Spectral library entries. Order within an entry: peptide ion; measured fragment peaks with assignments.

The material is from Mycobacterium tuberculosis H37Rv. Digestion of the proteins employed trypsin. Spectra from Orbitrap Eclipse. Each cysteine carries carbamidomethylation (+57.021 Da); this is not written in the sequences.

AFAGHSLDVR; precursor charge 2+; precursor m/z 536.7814
[110.071, 136] imm(H), [120.081, 227] imm(F), [127.075, 47], [129.102, 64]
[136.076, 65], [147.113, 42], [156.065, 100], [175.119, 188] y1
[191.118, 299] a2, [195.088, 51] int GH, [201.123, 57] int SL, [207.113, 132]
[215.103, 90] int DV, [216.087, 209], [219.113, 146] b2, [226.082, 44]
[233.113, 54], [244.092, 57], [257.162, 64] y2-NH3, [258.145, 61]
[266.124, 46] int AGH, [271.129, 46], [274.188, 1000] y2, [290.156, 50]
[330.192, 770], [331.150, 62], [343.162, 44], [354.693, 40] y6-H2O^2+
[363.700, 135] y6^2+, [373.235, 63], [383.206, 39] y7-H2O^2+, [389.216, 47] y3
[391.246, 87], [392.211, 94] y7^2+, [405.105, 56], [427.728, 111] y8^2+
[453.211, 84] int HSLD, [456.238, 102] a5, [459.235, 353], [475.253, 43]
[484.233, 68] b5, [501.256, 120], [502.299, 51] y4, [508.303, 41]
[510.234, 57], [518.278, 53], [519.260, 284], [527.781, 77] prec-H2O^2+
[546.291, 83], [581.271, 104], [589.333, 317] y5, [614.301, 42]
[617.326, 179], [726.392, 111] y6, [728.338, 48], [730.410, 101]
[773.383, 78], [781.370, 48] b8-H2O, [783.413, 256] y7, [789.413, 62]
[799.378, 163] b8, [837.391, 40], [854.450, 324] y8, [936.482, 50]
Confidence in the match: 99%

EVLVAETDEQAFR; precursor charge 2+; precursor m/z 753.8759
[129.102, 60], [136.075, 77], [145.097, 96], [157.133, 184]
[169.134, 69], [173.092, 173], [175.119, 241] y1, [181.661, 93]
[183.113, 95], [185.129, 215], [185.165, 110], [201.087, 67]
[201.124, 274] a2, [211.108, 86] b2-H2O, [213.158, 58], [226.117, 75]
[229.118, 353] b2, [246.157, 63], [268.167, 105], [286.176, 182]
[302.135, 86] int AET, [317.194, 90], [324.194, 119] b3-H2O, [330.192, 1000]
[339.204, 79], [342.204, 188] b3, [373.171, 98], [430.279, 135]
[457.255, 139], [521.283, 65] y4, [600.386, 225], [602.328, 88]
[612.823, 59], [644.813, 112], [650.328, 222] y5, [671.424, 182]
[672.425, 195], [735.369, 75], [765.360, 88] y6, [772.470, 191]
[830.449, 81], [866.402, 206] y7, [932.498, 183], [933.503, 262]
[945.462, 92], [995.446, 241] y8, [1002.519, 78], [1019.534, 273]
[1020.536, 711], [1022.521, 125], [1028.497, 96], [1066.482, 706] y9
[1092.493, 81], [1131.564, 119], [1148.567, 132], [1149.578, 473]
[1151.596, 78], [1165.549, 283] y10, [1219.630, 88], [1220.611, 357]
[1278.639, 122] y11, [1321.653, 131], [1322.659, 139], [1392.710, 58]
Confidence in the match: 99%

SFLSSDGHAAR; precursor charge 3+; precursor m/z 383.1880
[110.071, 151] imm(H), [115.087, 137], [120.081, 447] imm(F), [127.086, 211]
[129.066, 178], [129.102, 1000], [130.086, 246], [133.042, 75]
[136.076, 133], [147.044, 97], [147.113, 227], [155.081, 189]
[158.092, 383] y1-NH3, [162.091, 107], [173.128, 92] int LS-CO, [175.119, 512] y1
[178.065, 74], [181.660, 100], [183.149, 218], [192.138, 94]
[195.112, 71], [201.123, 91] int LS, [203.103, 113], [207.113, 996] a2
[211.144, 216], [212.103, 82], [215.140, 70], [226.119, 184]
[227.630, 98] y4^2+, [229.129, 190] y2-NH3, [231.098, 90], [235.109, 76] b2
[238.119, 95], [240.134, 198], [256.141, 126] y5^2+, [258.145, 295]
[272.137, 77], [276.156, 130], [289.162, 87], [313.655, 139] y6^2+
[317.194, 285] y3, [324.229, 79], [338.184, 77], [341.091, 73]
[341.220, 74], [348.203, 72], [357.170, 120] y7^2+, [360.200, 196]
[389.242, 163], [400.687, 154] y8^2+, [432.258, 85], [454.254, 93] y4
[502.325, 84], [511.275, 409] y5, [545.341, 110], [599.378, 202]
[626.302, 184] y6, [674.386, 111], [675.388, 167], [693.234, 109]
[713.336, 276] y7, [773.453, 85], [774.459, 140], [800.367, 266] y8
Confidence in the match: 99%

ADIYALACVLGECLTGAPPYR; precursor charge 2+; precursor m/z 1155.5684
[136.076, 50] imm(Y), [175.118, 96] y1, [181.656, 61], [207.112, 32] int YA-CO
[235.107, 57] int YA, [249.160, 33] int IY-CO, [277.154, 51] int IY, [300.155, 116] b3
[330.191, 297], [343.199, 31] int LTGA, [348.191, 73] int IYA, [371.192, 71]
[375.204, 35], [376.188, 36], [392.183, 34] int DIY, [418.207, 43] y3-NH3
[419.228, 38] int YALA, [421.172, 73], [435.229, 73], [442.227, 31]
[457.256, 54], [463.219, 123] b4, [472.254, 65], [484.274, 32]
[488.245, 29], [489.239, 57], [506.260, 55] a5, [514.278, 33] y4-H2O
[515.262, 231] y4-NH3, [516.256, 104], [531.288, 29], [532.196, 31]
[532.288, 1000] y4, [534.257, 174] b5, [560.275, 43], [576.302, 36]
[602.319, 31], [603.321, 74] y5, [605.293, 67], [619.344, 46] a6
[631.303, 32], [647.340, 155] b6, [660.347, 189] y6, [716.359, 32]
[718.377, 90] b7, [761.393, 110] y7, [787.409, 33], [815.430, 34]
[874.477, 62] y8, [878.410, 47] b8, [906.446, 36], [977.476, 50] b9
[1034.508, 198] y9, [1163.555, 119] y10, [1203.577, 29], [1220.573, 582] y11
[1333.657, 291] y12, [1432.717, 81] y13, [1433.723, 87] y13 isotope, [1592.765, 56] y14
[1593.757, 104] y14 isotope, [1663.787, 51] y15, [1664.817, 63], [1665.786, 30]
Confidence in the match: 99%

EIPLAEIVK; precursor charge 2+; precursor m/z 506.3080
[110.071, 106], [115.086, 53], [116.071, 57], [120.081, 232]
[129.066, 118], [129.102, 506] y1-H2O, [130.086, 154] y1-NH3, [136.076, 126]
[143.118, 90], [147.113, 222] y1, [159.092, 90], [169.134, 45]
[170.118, 54], [171.112, 47], [175.119, 200], [181.666, 53]
[183.149, 575] int IP-CO, [185.128, 52] int LA, [185.165, 61], [186.124, 71]
[197.129, 281], [201.123, 48], [204.134, 202], [211.144, 257] int IP
[212.104, 45], [213.087, 52], [214.083, 69], [215.139, 1000] a2
[225.124, 51] b2-H2O, [243.134, 64] b2, [244.166, 78], [246.177, 75]
[258.110, 63], [258.146, 100], [275.171, 51], [276.158, 46]
[282.182, 114] int PLA, [301.189, 65], [303.130, 58], [314.172, 135] int LAE
[330.192, 93], [332.193, 154], [346.187, 87], [359.265, 85] y3
[385.245, 959] y7^2+, [401.987, 54], [411.225, 415] int PLAE, [413.240, 73] int AEIV
[457.212, 47], [488.056, 53], [488.244, 82], [488.306, 70] y4
[488.383, 47], [496.312, 100] a5, [524.310, 315] b5, [558.289, 95]
[559.346, 604] y5, [595.386, 61], [623.374, 80] int PLAEIV, [671.380, 113]
[672.429, 451] y6, [769.482, 786] y7, [802.413, 325], [915.491, 83]
Confidence in the match: 99%